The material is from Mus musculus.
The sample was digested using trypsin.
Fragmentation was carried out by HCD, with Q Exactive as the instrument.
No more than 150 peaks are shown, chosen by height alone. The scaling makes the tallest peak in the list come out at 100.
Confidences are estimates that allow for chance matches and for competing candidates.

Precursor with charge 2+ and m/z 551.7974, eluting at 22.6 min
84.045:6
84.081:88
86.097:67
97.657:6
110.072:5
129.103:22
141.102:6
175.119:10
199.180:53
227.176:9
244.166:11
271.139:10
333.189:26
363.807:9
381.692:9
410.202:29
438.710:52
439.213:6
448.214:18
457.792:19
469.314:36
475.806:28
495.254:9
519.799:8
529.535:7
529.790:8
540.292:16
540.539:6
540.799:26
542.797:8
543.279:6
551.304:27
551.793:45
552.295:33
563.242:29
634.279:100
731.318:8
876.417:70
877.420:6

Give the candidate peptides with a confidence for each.
LLK(gg)ADDSAR
Chance of being right: 0.99

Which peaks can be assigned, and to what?
ion	m/z
y_1+	175.119
y_3+	333.189
y_4+	448.214
y_5+	563.242
y_6+	634.279
y_7+	876.417
y_7++	438.710
y_8++	495.254
b_2+	227.176
b_3+	469.314
a_2+	199.180
p-NH3++	543.279
p++	551.793
imm. L/I	86.097
y_7++ iso1	439.213
p++ iso1	552.295
y_7+ iso1	877.420

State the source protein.
F-box/WD repeat-containing protein 8 (Fbxw8, Q8BIA4), residues 370 to 378.

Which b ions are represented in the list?
b2 and b3.

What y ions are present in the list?
y1, y3, y4, y5, y6, y7 and y8.

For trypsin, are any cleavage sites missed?
Count: 0.